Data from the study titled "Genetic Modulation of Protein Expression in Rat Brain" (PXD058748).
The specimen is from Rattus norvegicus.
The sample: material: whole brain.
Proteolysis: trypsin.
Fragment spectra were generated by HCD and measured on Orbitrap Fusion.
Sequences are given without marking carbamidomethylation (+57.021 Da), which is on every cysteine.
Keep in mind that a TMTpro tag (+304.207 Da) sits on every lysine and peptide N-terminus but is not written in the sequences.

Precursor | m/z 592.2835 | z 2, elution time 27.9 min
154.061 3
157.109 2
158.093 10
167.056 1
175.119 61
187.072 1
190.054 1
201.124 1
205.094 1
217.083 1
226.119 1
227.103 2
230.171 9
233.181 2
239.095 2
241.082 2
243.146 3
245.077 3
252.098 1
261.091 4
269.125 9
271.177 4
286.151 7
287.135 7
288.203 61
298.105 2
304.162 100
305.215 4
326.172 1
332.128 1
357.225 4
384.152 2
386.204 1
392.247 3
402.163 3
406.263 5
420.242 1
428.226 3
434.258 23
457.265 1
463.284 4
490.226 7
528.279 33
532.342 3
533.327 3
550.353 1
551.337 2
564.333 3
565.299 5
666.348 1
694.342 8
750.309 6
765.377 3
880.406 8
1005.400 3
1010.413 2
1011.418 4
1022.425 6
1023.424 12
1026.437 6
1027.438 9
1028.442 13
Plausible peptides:
#1 EMEADER - 0.99
Modifications: only the fixed ones
Molecular formula: C41[13C]7H79N11[15N]2O19S
Monoisotopic mass: 1182.5511 Da
Mass error: +1.1 ppm
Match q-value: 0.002
Neutral mass: 1182.552 Da
Annotated peaks:
| m/z | ion |
|---|---|
| 157.109 | y_1-H2O |
| 158.093 | y_1-NH3 |
| 175.119 | y_1 |
| 187.072 | int(AD) |
| 217.083 | int(DE-CO) |
| 245.077 | int(DE) |
| 261.091 | int(ME) |
| 286.151 | y_2-H2O |
| 287.135 | y_2-NH3 |
| 304.162 | y_2 |
| 305.215 | intact tag |
| 332.128 | int(MEA) |
| 402.163 | y_3-NH3 |
| 406.263 | a_1 |
| 434.258 | b_1 |
| 490.226 | y_4 |
| 565.299 | b_2 |
| 666.348 | a_3 |
| 694.342 | b_3 |
| 750.309 | y_6 |
| 765.377 | b_4 |
| 880.406 | b_5 |